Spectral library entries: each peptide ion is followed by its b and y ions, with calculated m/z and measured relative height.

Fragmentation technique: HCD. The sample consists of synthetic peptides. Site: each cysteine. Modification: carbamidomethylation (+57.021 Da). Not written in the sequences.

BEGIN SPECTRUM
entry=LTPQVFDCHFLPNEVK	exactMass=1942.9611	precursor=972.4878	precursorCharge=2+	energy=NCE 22
Mass | Abund | assignment
246.181 | 13 | y2
539.319 | 24 | b5
586.320 | 198 | y5
699.404 | 22 | y6
801.414 | 19 | b7
846.472 | 14 | y7
865.422 | 999 | y14²⁺
899.435 | 48 | b15²⁺
915.946 | 19 | y15²⁺
1143.562 | 55 | y9
1245.572 | 18 | b10
1258.589 | 20 | y10
1358.656 | 113 | b11
1405.657 | 47 | y11
1504.725 | 18 | y12
END SPECTRUM

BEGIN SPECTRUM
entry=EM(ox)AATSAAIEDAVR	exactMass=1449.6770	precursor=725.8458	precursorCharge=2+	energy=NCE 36
Mass | Abund | assignment
175.119 | 299 | y1
274.187 | 47 | y2
277.085 | 349 | b2
345.224 | 584 | y3
348.122 | 264 | b3
419.159 | 55 | b4
460.251 | 227 | y4
589.294 | 285 | y5
702.378 | 318 | y6
773.415 | 607 | y7
844.452 | 520 | y8
931.484 | 875 | y9
1032.532 | 999 | y10
1103.569 | 395 | y11
1174.606 | 556 | y12
END SPECTRUM

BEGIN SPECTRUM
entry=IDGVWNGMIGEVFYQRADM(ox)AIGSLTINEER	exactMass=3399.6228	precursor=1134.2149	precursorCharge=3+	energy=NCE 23
Mass | Abund | assignment
175.119 | 150 | y1
229.118 | 70 | b2
286.140 | 478 | b3
385.208 | 627 | b4
547.247 | 118 | y4
571.287 | 433 | b5
685.330 | 300 | b6
761.379 | 147 | y6
846.423 | 231 | y15²⁺
873.392 | 206 | b8
910.452 | 106 | y16²⁺
961.495 | 142 | y8
986.476 | 367 | b9
991.984 | 263 | y17²⁺
1018.516 | 586 | y9
1026.486 | 104 | b18²⁺
1065.518 | 424 | y18²⁺
1179.573 | 166 | y20²⁺
1208.084 | 999 | y21²⁺
1264.626 | 528 | y22²⁺
1271.609 | 116 | b12
1349.673 | 115 | y12
1358.657 | 300 | y24²⁺
1415.679 | 351 | y25²⁺
1508.718 | 353 | y26²⁺
END SPECTRUM

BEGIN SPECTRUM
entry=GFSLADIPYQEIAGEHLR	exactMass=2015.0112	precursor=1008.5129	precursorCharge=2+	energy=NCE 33
Mass | Abund | assignment
175.119 | 33 | y1
205.097 | 35 | b2
288.203 | 15 | y2
292.129 | 109 | b3
405.213 | 46 | b4
425.262 | 55 | y3
476.250 | 38 | b5
526.778 | 3 | y9²⁺
554.305 | 11 | y4
591.277 | 97 | b6
608.309 | 8 | y10²⁺
611.326 | 61 | y5
656.836 | 86 | y11²⁺
682.363 | 78 | y6
704.361 | 44 | b7
713.378 | 38 | y12²⁺
770.891 | 3 | y13²⁺
795.447 | 56 | y7
806.410 | 6 | y14²⁺
906.468 | 7 | y16²⁺
924.490 | 61 | y8
964.477 | 3 | b9
1052.548 | 43 | y9
1215.612 | 43 | y10
1221.579 | 2 | b11
1312.664 | 999 | y11
1425.749 | 61 | y12
1540.775 | 88 | y13
1611.812 | 53 | y14
1724.897 | 6 | y15
1811.929 | 2 | y16
END SPECTRUM